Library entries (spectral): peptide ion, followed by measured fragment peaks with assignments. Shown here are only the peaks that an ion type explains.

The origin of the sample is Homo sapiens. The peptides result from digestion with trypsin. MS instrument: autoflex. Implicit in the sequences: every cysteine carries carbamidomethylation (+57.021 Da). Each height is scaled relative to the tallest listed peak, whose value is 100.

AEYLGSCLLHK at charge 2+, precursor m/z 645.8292
- {814.417, 100} = y7
- {927.505, 54} = y8
- {364.145, 29} = b3
- {1090.572, 18} = y9
- {757.401, 16} = y6
- {670.369, 15} = y5
- {545.786, 13} = y9^2
- {284.170, 8} = y2
- {510.334, 4} = y4
- {909.502, 3} = y8-H2O
- {1144.544, 3} = b10
- {464.754, 3} = y8^2 iso1
- {406.192, 3} = int(EYL)
- {603.277, 3} = b6-H2O
- {201.085, 3} = b2
- {894.395, 3} = b8
- {464.254, 3} = y8^2
- {1072.557, 3} = y9-H2O
- {334.174, 3} = int(YLG)
- {534.247, 2} = b5
- {601.792, 2} = y10-NH3^2
Confidence: 0.99

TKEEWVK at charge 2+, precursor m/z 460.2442
- {690.342, 100} = y5
- {409.718, 26} = y6^2
- {672.333, 25} = y5-H2O
- {561.296, 24} = y4
- {445.169, 21} = int(EEW)
- {432.261, 15} = y3
- {246.178, 13} = y2
- {773.384, 12} = b6
- {427.160, 11} = int(EEW-H2O)
- {230.151, 10} = b2
- {818.436, 10} = y6
- {451.728, 9} = precursor-NH3^2
- {543.284, 8} = y4-H2O
Confidence: 0.99

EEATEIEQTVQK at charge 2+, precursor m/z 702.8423
- {845.471, 100} = y7
- {732.387, 63} = y6
- {974.518, 51} = y8
- {1146.605, 43} = y10
- {802.342, 21} = b7
- {475.284, 20} = y4
- {560.212, 15} = b5
- {414.231, 15} = y7-H2O^2
Confidence: 0.99

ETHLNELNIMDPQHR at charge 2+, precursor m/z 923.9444
- {537.284, 100} = y4
- {808.905, 52} = y13^2
- {1310.613, 39} = b11
- {915.421, 27} = precursor-NH3^2
- {836.881, 21} = b14^2
- {783.363, 20} = y6
- {652.318, 16} = y5
- {724.326, 16} = b6
- {914.935, 15} = precursor-H2O^2
- {481.250, 13} = b4
- {635.281, 13} = y5-NH3
- {595.288, 11} = b5
Confidence: 0.98

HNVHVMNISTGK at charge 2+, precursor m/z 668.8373
- {750.378, 100} = y7
- {718.338, 72} = b6
- {392.215, 61} = y4
- {600.309, 60} = y11^2
- {333.166, 59} = b3-H2O
- {849.447, 56} = y8
- {416.701, 52} = b7^2
- {1199.634, 45} = y11
- {488.242, 39} = b4
- {508.247, 37} = b9-NH3^2
- {986.507, 35} = y9
- {832.377, 34} = b7
Confidence: 0.99